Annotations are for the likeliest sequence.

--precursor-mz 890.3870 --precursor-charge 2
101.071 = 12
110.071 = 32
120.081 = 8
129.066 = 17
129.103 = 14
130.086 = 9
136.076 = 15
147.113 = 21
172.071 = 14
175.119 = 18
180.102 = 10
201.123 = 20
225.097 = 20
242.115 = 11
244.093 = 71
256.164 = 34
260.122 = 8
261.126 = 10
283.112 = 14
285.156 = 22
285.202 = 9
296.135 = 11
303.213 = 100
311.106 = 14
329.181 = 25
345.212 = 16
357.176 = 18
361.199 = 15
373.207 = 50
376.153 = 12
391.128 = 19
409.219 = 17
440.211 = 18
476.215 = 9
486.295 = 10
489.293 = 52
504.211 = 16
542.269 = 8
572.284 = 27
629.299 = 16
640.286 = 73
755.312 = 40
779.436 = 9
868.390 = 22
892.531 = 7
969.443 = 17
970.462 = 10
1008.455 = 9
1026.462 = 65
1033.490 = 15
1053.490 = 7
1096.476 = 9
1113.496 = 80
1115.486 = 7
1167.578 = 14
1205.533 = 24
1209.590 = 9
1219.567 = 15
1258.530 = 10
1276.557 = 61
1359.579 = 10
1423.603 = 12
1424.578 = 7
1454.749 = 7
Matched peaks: 147.11 y1 | 303.21 y2 | 489.29 y3 | 640.29 y4 | 755.31 y5 | 868.39 y6 | 969.44 y7 | 1026.46 y8 | 1113.50 y9 | 1276.56 y10 | 1423.60 y11 | 129.07 b2 | 244.09 b3 | 357.18 b4 | 504.21 b5 | 129.10 y1-H2O | 130.09 y1-NH3 | 285.20 y2-H2O | 1008.46 y8-H2O | 1096.48 y9-NH3 | 440.21 b5-CH4SO | 101.07 a2 | 329.18 a4 | 476.22 a5 | 261.13 internal IM(+15.99) | 283.11 internal M(+15.99)Y-CO | 311.11 internal M(+15.99)Y | 376.15 internal DIM(+15.99) | 136.08 imm. Y
First choice: GADIM(+15.99)YSGTIDC(+47.98)WRK
P(correct): 90%
Also possible: -
Modifications: oxidation on M5 and trioxidation on C12
Formula: C74H114N20O27S2
Share of listed intensity explained: 61%
Bond coverage: 13 of 14
Source protein: ADP/ATP translocase (slc25a5, Q8JHI0)
Neutral mass: 1778.759 Da
Order not fixed by the main ion series: G1-A2

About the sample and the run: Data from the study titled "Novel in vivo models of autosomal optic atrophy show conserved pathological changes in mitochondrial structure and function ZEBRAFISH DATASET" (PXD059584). Species of origin: Danio rerio. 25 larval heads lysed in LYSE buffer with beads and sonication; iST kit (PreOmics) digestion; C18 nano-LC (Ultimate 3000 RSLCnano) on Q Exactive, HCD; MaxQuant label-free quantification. The sample: material: larval heads. The peptides result from digestion with trypsin. Mass spectrometer used: Q Exactive. Where isotope peaks gave a fragment's charge, it was converted to its singly charged m/z.